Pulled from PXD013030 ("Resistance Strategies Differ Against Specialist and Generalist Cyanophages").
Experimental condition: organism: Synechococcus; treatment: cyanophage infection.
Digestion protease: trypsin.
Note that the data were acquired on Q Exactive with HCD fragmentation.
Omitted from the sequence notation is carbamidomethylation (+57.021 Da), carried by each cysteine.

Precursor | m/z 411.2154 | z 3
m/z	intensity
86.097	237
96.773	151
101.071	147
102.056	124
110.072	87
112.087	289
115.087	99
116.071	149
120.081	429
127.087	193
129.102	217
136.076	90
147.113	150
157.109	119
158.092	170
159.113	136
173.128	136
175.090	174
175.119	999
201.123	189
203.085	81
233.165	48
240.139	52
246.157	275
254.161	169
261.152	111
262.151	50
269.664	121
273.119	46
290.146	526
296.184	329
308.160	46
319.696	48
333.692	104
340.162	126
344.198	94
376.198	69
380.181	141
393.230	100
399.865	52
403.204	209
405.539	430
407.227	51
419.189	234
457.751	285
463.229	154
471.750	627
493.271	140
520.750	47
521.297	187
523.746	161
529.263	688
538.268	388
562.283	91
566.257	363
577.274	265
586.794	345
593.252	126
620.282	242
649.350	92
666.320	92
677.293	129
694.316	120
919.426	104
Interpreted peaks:
mz,ion
175.12,y1
529.26,b8^2+
471.75,b7^2+
290.15,y2
405.54,prec-NH3^3+
120.08,immonium F
538.27,y8^2+
566.26,y4
296.18,b2-NH3
112.09,immonium R-NH3
419.19,y3
521.30,b4-NH3
158.09,y1-NH3
254.16,int. RP
101.07,immonium Q
677.29,y5-NH3
102.06,immonium E
269.66,b4^2+
694.32,y5
157.11,b2^2+
261.15,b4-NH3^2+
919.43,y7
333.69,b5^2+
649.35,b5-NH3
407.23,b6^2+
520.75,b8-NH3^2+
273.12,y2-NH3
Best hit: RRPQQFEDR (confidence 99%)
Molecular formula: C51H82N20O16
Calculated monoisotopic mass: 1230.6218 Da
Precursor mass error: +2.1 ppm
Share of listed intensity explained: 57%
Backbone bonds with an ion: 7 of 8
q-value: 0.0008
Neutral mass: 1230.624 Da
Peptide ends: one end was not made by the enzyme
Order not shown by the fragments: P3-Q4